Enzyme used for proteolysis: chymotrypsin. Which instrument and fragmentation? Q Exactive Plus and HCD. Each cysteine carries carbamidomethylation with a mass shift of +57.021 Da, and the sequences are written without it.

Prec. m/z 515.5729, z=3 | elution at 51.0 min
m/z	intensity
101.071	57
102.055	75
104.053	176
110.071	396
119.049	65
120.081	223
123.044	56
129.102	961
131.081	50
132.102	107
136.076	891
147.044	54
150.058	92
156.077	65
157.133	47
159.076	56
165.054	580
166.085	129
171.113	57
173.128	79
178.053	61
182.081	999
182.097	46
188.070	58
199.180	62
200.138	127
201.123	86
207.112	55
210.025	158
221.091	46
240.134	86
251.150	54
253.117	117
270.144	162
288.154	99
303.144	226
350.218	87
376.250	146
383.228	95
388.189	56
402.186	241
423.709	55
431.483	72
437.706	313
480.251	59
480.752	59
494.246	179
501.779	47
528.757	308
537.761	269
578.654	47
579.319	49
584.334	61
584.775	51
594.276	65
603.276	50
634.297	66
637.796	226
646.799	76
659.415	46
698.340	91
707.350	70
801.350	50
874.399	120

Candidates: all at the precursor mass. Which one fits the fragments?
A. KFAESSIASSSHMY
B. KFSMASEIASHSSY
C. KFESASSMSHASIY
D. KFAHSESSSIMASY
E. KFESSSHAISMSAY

Answer: E, KFESSSHAISMSAY. b and y ion matches: 1 for A, 2 for B, 1 for C, 5 for D and 9 for E.

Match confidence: 0.99
Peak labels:
mz,ion
182.08,y1
136.08,immonium Y
110.07,immonium H
437.71,b8^2
528.76,b10-H2O^2
537.76,b10^2
402.19,b7^2
637.80,b12-H2O^2
120.08,immonium F
494.25,b9^2
104.05,immonium M
874.40,b8
253.12,y2
201.12,internal-IS
173.13,internal-IS-CO
646.80,b12^2
102.06,immonium E
594.28,b11-H2O^2
159.08,internal-SA
388.19,b3-NH3
131.08,internal-SA-CO
603.28,b11^2